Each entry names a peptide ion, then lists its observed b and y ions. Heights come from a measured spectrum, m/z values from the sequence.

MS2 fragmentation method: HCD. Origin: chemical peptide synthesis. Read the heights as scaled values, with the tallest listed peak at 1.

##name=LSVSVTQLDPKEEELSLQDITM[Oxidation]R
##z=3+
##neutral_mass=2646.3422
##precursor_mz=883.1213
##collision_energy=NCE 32
m/z	intensity	ion
175.119	0.10	y1
201.123	0.47	b2
212.105	0.03	y3++
300.192	0.09	b3
322.154	0.06	y2
387.224	0.20	b4
390.189	0.03	y6++
423.202	0.24	y3
446.731	0.03	y7++
486.292	0.06	b5
536.286	0.23	y4
546.790	0.01	y9++
651.313	0.35	y5
779.372	0.45	y6
804.401	0.06	y13++
834.938	0.01	b15++
852.927	1.00	y14++
878.454	0.04	b16++
892.456	0.20	y7
910.441	0.08	y15++
943.509	0.08	b9
966.983	0.06	y16++
979.488	0.36	y8
999.026	0.03	b18++
1031.012	0.06	y17++
1040.562	0.02	b10
1056.539	0.01	b19++
1081.536	0.34	y18++
1092.572	0.12	y9
1131.070	0.08	y19++
1174.586	0.20	y20++
1221.614	0.08	y10
1224.120	0.06	y21++
1267.636	0.05	y22++
1297.700	0.01	b12
1350.657	0.07	y11
1426.742	0.02	b13
1479.700	0.09	y12
1555.785	0.03	b14
1607.795	0.02	y13
1668.869	0.01	b15
1704.847	0.13	y14
1819.874	0.02	y15

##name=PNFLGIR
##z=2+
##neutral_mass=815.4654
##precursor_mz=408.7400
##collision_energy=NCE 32
m/z	intensity	ion
175.119	0.22	y1
212.103	0.44	b2
288.203	0.03	y2
303.192	0.01	y5++
345.224	0.51	y3
359.171	0.10	b3
458.309	0.34	y4
529.277	0.01	b5
605.377	0.65	y5
719.420	1.00	y6

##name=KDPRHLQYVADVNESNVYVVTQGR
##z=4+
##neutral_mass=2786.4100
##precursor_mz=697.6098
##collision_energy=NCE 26
m/z	intensity	ion
175.119	0.07	y1
232.140	0.08	y2
244.129	0.12	b2
280.661	0.03	y5++
360.199	0.10	y3
411.727	0.06	y7++
461.247	0.42	y4
512.935	0.05	b13+++
519.778	0.04	b8++
555.950	0.17	b14+++
560.315	0.76	y5
569.312	0.05	b9++
584.960	0.06	b15+++
622.975	0.07	b16+++
626.320	0.03	y11++
655.997	0.43	b17+++
659.383	0.67	y6
662.344	0.22	b11++
710.352	0.09	b18+++
711.878	0.24	b12++
743.375	0.06	b19+++
768.900	0.33	b13++
822.447	1.00	y7
833.421	0.18	b14++
876.937	0.22	b15++
921.515	0.12	y8
933.958	0.66	b16++
983.492	0.40	b17++
1035.558	0.06	y9
1065.024	0.11	b18++
1114.558	0.06	b19++

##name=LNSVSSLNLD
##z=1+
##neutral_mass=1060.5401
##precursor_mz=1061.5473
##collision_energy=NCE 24
m/z	intensity	ion
228.134	0.08	b2
315.166	0.15	b3
361.172	0.08	y3
414.235	0.07	b4
474.256	0.13	y4
501.267	0.11	b5
561.288	0.15	y5
588.299	0.17	b6
648.320	0.69	y6
701.383	0.53	b7
747.388	0.13	y7
815.426	0.49	b8
834.420	0.20	y8
928.510	1.00	b9

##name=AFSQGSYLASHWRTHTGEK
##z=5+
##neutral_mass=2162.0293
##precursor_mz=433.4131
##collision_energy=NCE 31
m/z	intensity	ion
147.113	0.27	y1
219.113	0.19	b2
306.145	0.03	b3
333.177	0.12	y3
384.528	0.16	y9+++
413.539	0.17	y10+++
414.720	0.10	y7++
434.225	0.25	y4
437.218	0.27	y11+++
474.913	0.27	y12+++
507.759	0.24	y8++
576.289	0.26	y9++
619.805	0.65	y10++
655.323	1.00	y11++
711.865	0.44	y12++
793.397	0.15	y13++
828.432	0.36	y7

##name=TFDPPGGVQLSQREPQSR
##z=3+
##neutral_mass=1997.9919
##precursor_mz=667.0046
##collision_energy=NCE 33
m/z	intensity	ion
175.119	0.02	y1
249.123	0.09	b2
364.150	0.08	b3
461.203	0.01	b4
487.262	0.07	y4
494.252	0.01	y8++
550.794	0.01	y9++
614.823	0.02	y10++
616.305	0.01	y5
664.357	0.01	y11++
692.868	0.04	y12++
721.379	0.16	y13++
769.905	0.62	y14++
818.432	1.00	y15++
875.945	0.07	y16++

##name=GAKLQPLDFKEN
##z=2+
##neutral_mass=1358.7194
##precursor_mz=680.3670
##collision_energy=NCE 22
m/z	intensity	ion
129.066	0.01	b2
133.061	0.03	y1
257.161	0.16	b3
262.103	0.12	y2
370.245	0.46	b4
390.198	0.14	y3
498.303	1.00	b5
537.267	0.39	y4
549.819	0.05	b10++
552.290	0.01	y9++
595.356	0.02	b6
614.340	0.68	b11++
616.338	0.22	y10++
651.856	0.03	y11++
652.294	0.11	y5
708.440	0.09	b7
765.378	0.02	y6
823.467	0.23	b8
862.430	0.74	y7
970.536	0.06	b9
990.489	0.11	y8
1098.631	0.08	b10
1103.573	0.11	y9
1227.673	0.01	b11

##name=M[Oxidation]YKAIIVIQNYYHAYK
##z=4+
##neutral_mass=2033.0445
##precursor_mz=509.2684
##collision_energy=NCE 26
m/z	intensity	ion
147.113	0.08	y1
310.176	0.09	y2
311.106	0.02	b2
312.165	0.05	b5++
368.707	0.06	b6++
381.213	0.10	y3
400.533	0.15	y9+++
418.241	0.05	b7++
422.703	0.02	y6++
433.556	0.05	y10+++
439.201	0.02	b3
479.725	0.12	y7++
508.945	0.07	y12+++
510.238	0.18	b4
518.272	0.13	y4
543.754	0.50	y8++
600.296	0.90	y9++
623.322	1.00	b5
649.830	0.55	y10++
681.336	0.17	y5
706.372	0.15	y11++
736.406	0.74	b6
835.475	0.31	b7
844.399	0.14	y6
958.442	0.43	y7
1086.500	0.16	y8
1199.584	0.02	y9

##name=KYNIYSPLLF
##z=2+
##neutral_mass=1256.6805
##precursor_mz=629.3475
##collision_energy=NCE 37
m/z	intensity	ion
166.086	0.95	y1
279.170	0.46	y2
292.166	0.04	b2
385.198	0.04	b6++
406.208	0.08	b3
433.724	0.07	b7++
489.307	0.06	y4
519.293	0.36	b4
682.356	0.23	b5
769.388	1.00	b6
866.441	0.20	b7
979.525	0.83	b8
1092.609	0.07	b9

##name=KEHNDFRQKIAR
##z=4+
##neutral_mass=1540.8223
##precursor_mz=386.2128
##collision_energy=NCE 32
m/z	intensity	ion
175.119	0.60	y1
246.156	0.59	y2
306.859	0.10	y7+++
359.240	0.31	y3
395.204	0.04	b3
428.902	0.26	y10+++
459.785	1.00	y7++
487.335	0.07	y4
517.299	0.29	y8++
574.320	0.58	y9++
615.394	0.14	y5